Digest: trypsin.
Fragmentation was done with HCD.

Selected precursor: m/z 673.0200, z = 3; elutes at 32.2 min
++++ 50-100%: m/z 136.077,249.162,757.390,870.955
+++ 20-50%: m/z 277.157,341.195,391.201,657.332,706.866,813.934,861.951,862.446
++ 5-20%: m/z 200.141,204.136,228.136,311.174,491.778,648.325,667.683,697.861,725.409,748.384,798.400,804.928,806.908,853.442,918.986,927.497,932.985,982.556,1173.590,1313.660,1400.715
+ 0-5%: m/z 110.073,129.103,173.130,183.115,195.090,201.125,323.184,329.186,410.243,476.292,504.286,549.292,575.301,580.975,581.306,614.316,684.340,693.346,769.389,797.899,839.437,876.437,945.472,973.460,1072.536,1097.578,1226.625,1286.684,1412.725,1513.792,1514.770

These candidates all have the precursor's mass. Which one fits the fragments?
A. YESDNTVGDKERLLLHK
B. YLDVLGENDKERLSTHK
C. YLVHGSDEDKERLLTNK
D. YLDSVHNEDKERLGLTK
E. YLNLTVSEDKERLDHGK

E, namely YLNLTVSEDKERLDHGK. b and y ions with a match: 1 for A, 4 for B, 4 for C, 3 for D and 19 for E.

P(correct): 99%
Fragment matches:
ion	m/z
imm. H	110.073
y_1-H2O	129.103
imm. Y	136.077
internal TV-CO	173.130
internal TV-H2O	183.115
internal HG	195.090
internal LN-CO	200.141
internal TV	201.125
y_2	204.136
internal LN	228.136
a_2	249.162
b_2	277.157
internal NLT-H2O	311.174
y_3-H2O	323.184
internal NLT	329.186
y_3	341.195
b_3	391.201
a_4	476.292
y_8++	491.778
b_4	504.286
y_9++	549.292
y_15+++	580.975
y_15+++ isotope	581.306
y_11-H2O++	648.325
y_11++	657.332
y_12-H2O++	697.861
y_12++	706.866
y_6	725.409
y_13-H2O++	748.384
y_13++	757.390
y_14-H2O++	804.928
y_14++	813.934
y_15-H2O++	861.951
y_15-NH3++	862.446
y_15++	870.955
y_16-NH3++	918.986
y_16++	927.497
y_8	982.556
y_9	1097.578
y_10	1226.625
y_11	1313.660
y_12	1412.725